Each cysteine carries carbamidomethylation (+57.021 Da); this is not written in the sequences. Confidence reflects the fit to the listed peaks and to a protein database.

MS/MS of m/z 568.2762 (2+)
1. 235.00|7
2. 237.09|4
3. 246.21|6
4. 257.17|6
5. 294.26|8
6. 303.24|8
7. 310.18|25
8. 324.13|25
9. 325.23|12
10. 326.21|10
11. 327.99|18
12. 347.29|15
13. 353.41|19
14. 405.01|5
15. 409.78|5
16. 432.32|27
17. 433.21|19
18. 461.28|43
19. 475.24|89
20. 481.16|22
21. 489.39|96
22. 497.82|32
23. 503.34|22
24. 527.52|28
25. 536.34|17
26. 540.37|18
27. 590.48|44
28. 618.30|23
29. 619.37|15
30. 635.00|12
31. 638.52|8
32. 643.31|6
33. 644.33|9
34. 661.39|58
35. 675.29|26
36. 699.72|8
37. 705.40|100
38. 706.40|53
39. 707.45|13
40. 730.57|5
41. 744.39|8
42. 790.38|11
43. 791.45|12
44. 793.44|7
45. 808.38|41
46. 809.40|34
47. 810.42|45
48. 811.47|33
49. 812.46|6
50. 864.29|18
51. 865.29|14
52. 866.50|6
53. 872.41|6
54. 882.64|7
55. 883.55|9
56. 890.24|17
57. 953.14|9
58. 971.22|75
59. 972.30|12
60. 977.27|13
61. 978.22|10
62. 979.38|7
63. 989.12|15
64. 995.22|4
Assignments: 475.24 is b3, 661.39 is y6, 590.48 is y5, 461.28 is y4, 808.38 is y7, 497.82 is y8^2, 675.29 is b5, 310.18 is b2-H2O, 890.24 is b7, 347.29 is y3, 790.38 is y7-H2O, 644.33 is y6-NH3, 246.21 is y2, 872.41 is b7-H2O, 643.31 is y6-H2O
Possible sequences:
  (+27.99)-LWM(+15.99)AENTVK (90%)
PTMs: formylation on the N-terminus and oxidation on M3; Formula: C50H78N12O16S; Calculated monoisotopic mass: 1134.5379 Da; Precursor mass error: -0.1 ppm; Cleavages seen: 7 of 8; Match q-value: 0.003; Protein match: Putative TrmH family tRNA/rRNA methyltransferase YacO (yacO, Q06753); Species: Bacillus subtilis; Neutral mass: 1134.538 Da; Order not shown by the fragments: V8-K9

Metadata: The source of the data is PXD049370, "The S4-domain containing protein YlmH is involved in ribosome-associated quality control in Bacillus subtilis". The sample material stems from Bacillus subtilis subsp. subtilis str. 168. The study looks for new ribosome rescue factors in Bacillus subtilis and identifies YlmH as a ribosome-associated quality control factor. Proteomics of anti-FLAG pull-downs (YlmH-FLAG, other tagged proteins and an untagged control) confirmed that YlmH co-purifies with 50S ribosomal subunit proteins. Sample details: strain: 168; material: cells; medium: LB; extract: anti-FLAG affinity pull-down, in-gel tryptic digest. The proteins were cleaved with trypsin. Mass spectrometer used: Q Exactive Plus. Fragment m/z values are accurate only to about 0.5.